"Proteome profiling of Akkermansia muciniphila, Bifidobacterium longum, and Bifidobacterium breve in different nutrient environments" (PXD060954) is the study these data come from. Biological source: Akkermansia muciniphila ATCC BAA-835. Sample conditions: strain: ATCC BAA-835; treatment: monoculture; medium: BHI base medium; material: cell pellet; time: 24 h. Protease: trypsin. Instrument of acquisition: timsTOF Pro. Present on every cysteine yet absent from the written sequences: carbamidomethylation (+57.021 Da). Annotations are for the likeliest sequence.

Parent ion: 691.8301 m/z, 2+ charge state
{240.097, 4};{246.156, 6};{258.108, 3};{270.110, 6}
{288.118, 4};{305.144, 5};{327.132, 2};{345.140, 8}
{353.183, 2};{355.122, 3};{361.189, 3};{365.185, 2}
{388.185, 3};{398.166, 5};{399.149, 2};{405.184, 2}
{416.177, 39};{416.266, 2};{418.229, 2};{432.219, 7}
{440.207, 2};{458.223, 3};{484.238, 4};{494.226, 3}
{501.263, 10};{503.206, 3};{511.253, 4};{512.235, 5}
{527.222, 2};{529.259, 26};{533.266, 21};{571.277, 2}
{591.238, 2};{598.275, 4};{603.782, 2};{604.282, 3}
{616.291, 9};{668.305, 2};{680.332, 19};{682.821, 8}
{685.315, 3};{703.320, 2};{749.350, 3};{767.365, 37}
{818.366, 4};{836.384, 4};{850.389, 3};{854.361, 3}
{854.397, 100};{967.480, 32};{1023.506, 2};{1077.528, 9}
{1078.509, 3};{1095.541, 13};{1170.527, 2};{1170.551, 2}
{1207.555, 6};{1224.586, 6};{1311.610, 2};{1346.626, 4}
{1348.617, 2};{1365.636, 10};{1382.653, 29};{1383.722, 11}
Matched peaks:
y2+ +AR 246.156
y4+ +AD 432.219
y5+ +T 533.266
y6+ +F 680.332
y7+ +S 767.365
y8+ +S 854.397
y9+ +I 967.480
y9++ 484.238
y10+ +Q 1095.541
y11+ +E 1224.586
y12+ +S 1311.610
b3+ +ASE 288.118
b4+ +Q 416.177
b5+ +I 529.259
b6+ +S 616.291
b7+ +S 703.320
b8+ +F 850.389
y7-H2O+ 749.350
y8-H2O+ 836.384
y10-H2O+ 1077.528
y10-NH3+ 1078.509
y11-NH3+ 1207.555
y11-H2O++ 603.782
y11-NH3++ 604.282
b3-H2O+ 270.110
b4-H2O+ 398.166
b4-NH3+ 399.149
b5-H2O+ 511.253
b5-NH3+ 512.235
b6-H2O+ 598.275
b7-H2O+ 685.315
a5+ 501.263
prec-H2O++ 682.821
prec+ 1382.653
internal-EQ-H2O 240.097
internal-EQ 258.108
internal-SEQ 345.140
internal-SEQI 458.223
Best hit: ASEQISSFTADAR (confidence 0.99)
Calculated mass: 1381.6474 Da | Error: -1.2 ppm | Share of listed intensity explained: 85% | Bonds covered: 10 of 12 | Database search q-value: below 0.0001 | Organism: Akkermansia muciniphila | Order taken from the database: A10-D11, A12-R13